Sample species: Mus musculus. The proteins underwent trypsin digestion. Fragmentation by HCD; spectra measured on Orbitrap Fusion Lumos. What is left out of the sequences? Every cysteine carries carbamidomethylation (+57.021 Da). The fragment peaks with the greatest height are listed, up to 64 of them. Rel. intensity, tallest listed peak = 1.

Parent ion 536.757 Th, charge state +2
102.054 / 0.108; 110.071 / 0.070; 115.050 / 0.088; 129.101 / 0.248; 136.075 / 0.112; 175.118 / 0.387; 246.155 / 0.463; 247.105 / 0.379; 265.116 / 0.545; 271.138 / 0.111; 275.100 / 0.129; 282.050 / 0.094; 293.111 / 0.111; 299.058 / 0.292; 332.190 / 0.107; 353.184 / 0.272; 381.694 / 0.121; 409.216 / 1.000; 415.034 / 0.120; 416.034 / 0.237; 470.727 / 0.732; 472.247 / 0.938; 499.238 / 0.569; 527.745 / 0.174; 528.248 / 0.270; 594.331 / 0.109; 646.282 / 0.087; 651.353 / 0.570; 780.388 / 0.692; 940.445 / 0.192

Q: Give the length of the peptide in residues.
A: The peptide has 7 residues.

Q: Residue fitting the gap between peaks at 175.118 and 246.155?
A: The interval measures 71.037 and matches alanine (A), residue mass 71.037.

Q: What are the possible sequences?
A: EYEK(+114.04)YAR [99%]

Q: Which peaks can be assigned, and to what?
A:
175.118  y1
246.155  y2
409.216  y3
651.353  y4
780.388  y5
293.111  b2
381.694  y5-H2O(2+)
275.100  b2-H2O
646.282  b4-H2O
102.054  a1
265.116  a2
527.745  prec-H2O(2+)
136.075  immonium Y

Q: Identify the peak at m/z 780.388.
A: m/z 780.388 = y5; the last 5 residues (EKYAR), charge 1+.

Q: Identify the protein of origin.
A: Titin (Ttn, A2ASS6), residues 9478 to 9484.

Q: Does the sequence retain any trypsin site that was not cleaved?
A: Missed sites: 0.

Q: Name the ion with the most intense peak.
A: The peak at m/z 409.216 is the ion y3, which here means the last 3 residues (YAR), charge 1+.